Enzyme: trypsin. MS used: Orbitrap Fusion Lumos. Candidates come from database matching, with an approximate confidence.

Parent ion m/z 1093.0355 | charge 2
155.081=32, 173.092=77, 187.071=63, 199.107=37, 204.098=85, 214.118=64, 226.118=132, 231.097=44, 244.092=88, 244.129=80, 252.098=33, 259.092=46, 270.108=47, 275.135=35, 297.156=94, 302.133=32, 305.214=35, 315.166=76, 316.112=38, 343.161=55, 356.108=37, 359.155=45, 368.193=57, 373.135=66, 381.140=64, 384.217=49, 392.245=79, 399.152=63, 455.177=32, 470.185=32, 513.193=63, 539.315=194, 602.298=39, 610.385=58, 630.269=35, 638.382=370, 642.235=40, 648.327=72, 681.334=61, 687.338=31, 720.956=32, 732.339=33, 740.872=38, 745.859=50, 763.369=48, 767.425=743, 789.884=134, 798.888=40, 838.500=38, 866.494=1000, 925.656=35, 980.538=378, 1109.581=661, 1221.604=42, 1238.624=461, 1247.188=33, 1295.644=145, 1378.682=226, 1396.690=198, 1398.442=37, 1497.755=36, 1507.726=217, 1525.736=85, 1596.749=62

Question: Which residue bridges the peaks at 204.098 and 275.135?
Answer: Spacing 71.037 -> alanine (A), residue mass 71.037.

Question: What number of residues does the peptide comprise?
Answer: The peptide is 19 residues long.

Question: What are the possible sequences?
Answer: (+304.21)-SFVEVNEEGTEAAAATAAN
How sure: 0.99

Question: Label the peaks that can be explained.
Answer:
155.081 → internal AT-H2O
173.092 → internal AT
187.071 → y2-NH3
204.098 → y2
214.118 → internal VN
226.118 → internal AAT-H2O
231.097 → internal TE
244.092 → internal NE
244.129 → internal AAT
259.092 → internal EE
275.135 → y3
302.133 → internal TEA
305.214 → cleaved tag
315.166 → internal AAAT
316.112 → internal EEG
343.161 → internal EVN
359.155 → y4-NH3
373.135 → internal NEE
392.245 → b1
539.315 → b2
610.385 → a3
638.382 → b3
767.425 → b4
838.500 → a5
866.494 → b5
980.538 → b6
1109.581 → b7
1221.604 → b8-NH3
1238.624 → b8
1295.644 → b9
1378.682 → b10-H2O
1396.690 → b10
1507.726 → b11-H2O
1525.736 → b11

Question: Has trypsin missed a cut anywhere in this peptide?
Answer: Missed cleavages: none.

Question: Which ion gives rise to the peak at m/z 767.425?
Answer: Ion b4 is the peak at m/z 767.425: the first 4 residues (SFVE), charge 1+.

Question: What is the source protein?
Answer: NK13 (Serpinb6b, O08804), residues 322 to 340.

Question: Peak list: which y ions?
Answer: y2 and y3.